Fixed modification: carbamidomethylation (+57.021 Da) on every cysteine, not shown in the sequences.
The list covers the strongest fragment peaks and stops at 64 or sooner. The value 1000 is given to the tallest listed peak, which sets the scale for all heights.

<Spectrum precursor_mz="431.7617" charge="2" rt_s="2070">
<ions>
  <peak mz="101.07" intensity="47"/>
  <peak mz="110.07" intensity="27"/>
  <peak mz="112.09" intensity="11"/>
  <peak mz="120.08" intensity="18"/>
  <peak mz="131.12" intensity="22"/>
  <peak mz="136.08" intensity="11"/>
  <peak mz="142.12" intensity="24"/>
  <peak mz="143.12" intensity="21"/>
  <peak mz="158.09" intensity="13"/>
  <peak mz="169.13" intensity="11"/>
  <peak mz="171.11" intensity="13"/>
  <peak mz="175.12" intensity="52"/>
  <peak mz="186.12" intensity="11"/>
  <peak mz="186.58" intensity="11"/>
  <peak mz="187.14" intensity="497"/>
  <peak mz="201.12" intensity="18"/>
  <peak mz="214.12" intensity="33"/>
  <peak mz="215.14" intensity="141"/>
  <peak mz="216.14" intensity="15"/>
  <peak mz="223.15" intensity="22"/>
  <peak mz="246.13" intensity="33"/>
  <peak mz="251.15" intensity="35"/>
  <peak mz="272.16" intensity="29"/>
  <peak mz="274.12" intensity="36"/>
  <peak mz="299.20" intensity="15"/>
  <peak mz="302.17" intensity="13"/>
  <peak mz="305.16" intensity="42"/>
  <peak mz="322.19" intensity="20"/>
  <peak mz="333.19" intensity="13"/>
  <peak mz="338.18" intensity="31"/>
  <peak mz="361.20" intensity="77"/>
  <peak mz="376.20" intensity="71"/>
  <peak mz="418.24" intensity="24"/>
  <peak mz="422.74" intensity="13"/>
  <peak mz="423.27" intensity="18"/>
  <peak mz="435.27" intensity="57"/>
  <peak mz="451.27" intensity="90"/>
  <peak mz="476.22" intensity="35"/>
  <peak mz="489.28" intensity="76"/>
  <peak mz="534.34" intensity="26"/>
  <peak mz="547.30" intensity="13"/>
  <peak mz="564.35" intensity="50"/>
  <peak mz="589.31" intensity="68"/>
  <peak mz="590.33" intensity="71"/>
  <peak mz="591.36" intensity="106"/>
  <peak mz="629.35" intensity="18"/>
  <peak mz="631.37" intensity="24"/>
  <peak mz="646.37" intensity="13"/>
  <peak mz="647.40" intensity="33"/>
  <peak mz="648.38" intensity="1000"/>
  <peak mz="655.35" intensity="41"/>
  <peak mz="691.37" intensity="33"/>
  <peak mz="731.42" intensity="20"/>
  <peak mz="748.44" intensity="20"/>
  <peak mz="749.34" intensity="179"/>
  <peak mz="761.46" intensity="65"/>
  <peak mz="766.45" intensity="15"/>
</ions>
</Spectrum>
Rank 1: TLGGVIFR, 0.99
Molecular formula: C40H67N11O10
Calculated monoisotopic mass: 861.5072 Da
Precursor mass error: +1.9 ppm
Bonds covered: 7 of 7
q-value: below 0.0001
Precursor neutral mass: 861.509 Da
Matched peaks: immonium R-NH3 = 112.09; immonium F = 120.08; LG-CO internal = 143.12; y1-NH3 = 158.09; LG internal = 171.11; y1 = 175.12; a2 = 187.14; GGV internal = 214.12; b2 = 215.14; b3 = 272.16; y2-NH3 = 305.16; y2 = 322.19; y3-NH3 = 418.24; y3 = 435.27; y4 = 534.34; y5 = 591.36; y6-NH3 = 631.37; y6 = 648.38; y7 = 761.46

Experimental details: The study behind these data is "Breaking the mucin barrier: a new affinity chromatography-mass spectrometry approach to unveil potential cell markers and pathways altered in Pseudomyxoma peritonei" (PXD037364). The study covers Homo sapiens and Trypanosoma cruzi cruzi. Enzymatic digestion was performed using trypsin. The mass spectrometer used for acquisition was TripleTOF 6600.